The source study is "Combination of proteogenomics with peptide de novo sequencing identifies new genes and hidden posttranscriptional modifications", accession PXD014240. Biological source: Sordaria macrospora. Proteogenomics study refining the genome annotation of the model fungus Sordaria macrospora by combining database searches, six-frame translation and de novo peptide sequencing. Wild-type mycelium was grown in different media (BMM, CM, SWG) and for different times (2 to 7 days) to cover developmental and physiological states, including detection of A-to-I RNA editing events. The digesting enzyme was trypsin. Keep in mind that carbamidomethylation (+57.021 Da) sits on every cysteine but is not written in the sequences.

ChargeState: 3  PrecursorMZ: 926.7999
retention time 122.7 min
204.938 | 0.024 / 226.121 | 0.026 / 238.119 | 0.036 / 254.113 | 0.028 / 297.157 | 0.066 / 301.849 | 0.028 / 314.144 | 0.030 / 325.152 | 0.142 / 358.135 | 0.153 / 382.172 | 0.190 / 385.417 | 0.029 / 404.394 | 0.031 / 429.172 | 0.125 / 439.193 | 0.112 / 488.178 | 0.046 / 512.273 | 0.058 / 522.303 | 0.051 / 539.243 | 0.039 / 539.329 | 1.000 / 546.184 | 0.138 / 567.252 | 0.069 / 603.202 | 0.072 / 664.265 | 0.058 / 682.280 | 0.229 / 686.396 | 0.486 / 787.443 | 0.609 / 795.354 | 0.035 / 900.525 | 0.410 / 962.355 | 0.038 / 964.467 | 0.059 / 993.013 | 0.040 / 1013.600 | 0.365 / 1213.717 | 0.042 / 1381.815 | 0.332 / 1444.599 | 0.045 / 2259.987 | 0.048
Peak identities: 539.329 [y5], 686.396 [y6 +F], 787.443 [y7 +T], 900.525 [y8 +L], 1013.600 [y9 +L], 1213.717 [y11 +SI], 1381.815 [y13 +PA], 254.113 [b3 +[Gln->pyro-Glu]-QAA], 325.152 [b4 +A], 382.172 [b5 +G], 439.193 [b6 +G], 567.252 [b7 +Q], 682.280 [b8 +D], 795.354 [b9 +L], 522.303 [y5-17], 664.265 [b8-18], 226.121 [a3], 297.157 [a4], 314.144 [internal-AGGQ], 358.135 [internal-GGQD], 546.184 [internal-PADM[Oxidation]D]
Matches:
1) [Gln->pyro-Glu]-QAAAGGQDLGPADM[Oxidation]DPASILLTFPPGLR (99%)
Modifications: cyclisation to pyroglutamate on the N-terminus and oxidation on M14
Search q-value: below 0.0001
Protein: HECT-type E3 ubiquitin transferase (SMACR_06263, A0A8S8ZDN5)
Location: 2953-2980
Organism: Sordaria macrospora
Order not fixed by the main ion series: Q1-A3, G10-D15, P16-A17, S18-I19, P24-R28